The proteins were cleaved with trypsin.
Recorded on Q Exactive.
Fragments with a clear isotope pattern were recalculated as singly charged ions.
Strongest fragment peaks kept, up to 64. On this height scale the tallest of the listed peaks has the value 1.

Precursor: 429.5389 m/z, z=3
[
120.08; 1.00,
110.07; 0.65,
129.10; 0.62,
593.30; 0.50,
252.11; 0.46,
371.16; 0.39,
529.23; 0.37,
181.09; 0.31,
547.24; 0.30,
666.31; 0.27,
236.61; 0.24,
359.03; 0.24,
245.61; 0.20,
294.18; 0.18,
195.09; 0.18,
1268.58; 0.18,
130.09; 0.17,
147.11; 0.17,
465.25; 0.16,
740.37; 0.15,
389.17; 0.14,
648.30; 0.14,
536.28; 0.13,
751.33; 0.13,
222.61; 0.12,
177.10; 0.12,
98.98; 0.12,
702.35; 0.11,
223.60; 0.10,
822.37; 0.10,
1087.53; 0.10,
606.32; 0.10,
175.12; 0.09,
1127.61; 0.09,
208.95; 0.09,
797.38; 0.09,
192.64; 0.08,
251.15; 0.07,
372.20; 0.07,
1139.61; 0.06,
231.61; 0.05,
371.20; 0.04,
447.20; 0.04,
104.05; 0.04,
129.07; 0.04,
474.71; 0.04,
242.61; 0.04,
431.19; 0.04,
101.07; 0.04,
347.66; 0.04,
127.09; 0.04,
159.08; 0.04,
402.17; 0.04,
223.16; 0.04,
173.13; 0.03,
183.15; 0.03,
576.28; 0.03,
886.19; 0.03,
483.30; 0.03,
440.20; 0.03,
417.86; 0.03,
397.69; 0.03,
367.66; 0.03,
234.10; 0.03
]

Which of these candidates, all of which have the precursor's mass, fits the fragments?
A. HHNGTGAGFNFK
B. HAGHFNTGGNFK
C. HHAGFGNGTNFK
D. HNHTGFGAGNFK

D - HNHTGFGAGNFK.

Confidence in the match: confident
Peak identities: y1 147.11, y2 294.18, y4 465.25, y5 536.28, y6 593.30, y7 740.37, b2 252.11, b3 389.17, b3++ 195.09, b4++ 245.61, b5 547.24, b6++ 347.66, b7 751.33, b8 822.37, b9++ 440.20, y1-H2O 129.10, y1-NH3 130.09, y6-NH3 576.28, b2-H2O 234.10, b3-H2O 371.16, b4-H2O++ 236.61, b5-H2O 529.23, b7-NH3++ 367.66, b9-H2O++ 431.19, internal GA-CO 101.07, internal GA 129.07, internal TG 159.08, imm(H) 110.07, imm(F) 120.08